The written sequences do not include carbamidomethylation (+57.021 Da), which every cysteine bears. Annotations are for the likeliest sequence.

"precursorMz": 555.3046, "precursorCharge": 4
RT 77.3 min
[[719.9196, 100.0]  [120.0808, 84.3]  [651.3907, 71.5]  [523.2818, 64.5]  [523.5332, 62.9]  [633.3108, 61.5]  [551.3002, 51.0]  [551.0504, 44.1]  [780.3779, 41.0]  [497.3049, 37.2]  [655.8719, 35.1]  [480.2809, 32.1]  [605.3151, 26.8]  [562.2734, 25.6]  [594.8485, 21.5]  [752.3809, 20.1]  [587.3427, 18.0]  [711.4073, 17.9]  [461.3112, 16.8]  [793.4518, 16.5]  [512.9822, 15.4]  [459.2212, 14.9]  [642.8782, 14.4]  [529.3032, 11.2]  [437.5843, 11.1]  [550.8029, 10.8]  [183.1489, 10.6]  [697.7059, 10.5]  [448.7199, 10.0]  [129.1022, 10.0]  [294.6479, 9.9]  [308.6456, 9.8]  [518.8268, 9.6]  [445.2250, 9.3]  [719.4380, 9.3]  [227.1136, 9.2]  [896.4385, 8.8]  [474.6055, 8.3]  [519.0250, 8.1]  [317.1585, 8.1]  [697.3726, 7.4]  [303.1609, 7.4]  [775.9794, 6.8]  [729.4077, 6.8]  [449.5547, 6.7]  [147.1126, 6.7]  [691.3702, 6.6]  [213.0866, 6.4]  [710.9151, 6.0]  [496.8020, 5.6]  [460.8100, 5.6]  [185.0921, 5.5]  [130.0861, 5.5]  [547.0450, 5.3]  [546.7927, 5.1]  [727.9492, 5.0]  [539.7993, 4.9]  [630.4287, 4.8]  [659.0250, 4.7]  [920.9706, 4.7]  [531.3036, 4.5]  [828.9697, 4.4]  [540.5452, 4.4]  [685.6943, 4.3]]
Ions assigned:
y(1) +K	147.1126
y(5)	630.4287
y(9)^2+	594.8485
y(10)^2+ +L	651.3907
y(11)^2+ +H	719.9196
y(11)^3+	480.2809
y(12)^2+ +F	793.4518
y(12)^3+	529.3032
y(13)^2+ +A	828.9697
y(16)^3+ +FGN	659.0250
b(5)	562.2734
b(6) +A	633.3108
b(6)^2+	317.1585
b(7) +F	780.3779
b(8)^2+ +H	459.2212
b(11)^3+ +LCR	449.5547
b(17)^3+	691.3702
y(1)-18	129.1022
y(1)-17	130.0861
y(10)-17^2+	642.8782
y(11)-18^2+	710.9151
y(11)-17^2+	711.4073
b(2)-17	227.1136
b(6)-17^2+	308.6456
b(15)-17^2+	920.9706
a(6)	605.3151
a(7)	752.3809
prec-18^4+	550.8029
prec-17^4+	551.0504
immonium F	120.0808
prec-17^4+ isotope	551.3002
Ranked matches:
* SRFGNAFHLCREILRLTK [secure]
Mods: only the fixed ones
Elemental formula: C98H160N32O25S
Theoretical neutral mass: 2217.1953 Da
Intensity explained: 63%
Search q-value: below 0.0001
Protein match: Pre-mRNA-processing-splicing factor 8 (LOC113502029, A0A7E5WFK0)
Residues: 565-582
Organism: Trichoplusia ni
Measured neutral mass: 2217.189 Da

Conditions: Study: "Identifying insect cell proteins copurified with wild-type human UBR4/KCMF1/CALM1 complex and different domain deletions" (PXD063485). The analysed material came from Trichoplusia ni. Enzyme used for proteolysis: trypsin. Instrument: Orbitrap Exploris 480; fragmentation: HCD.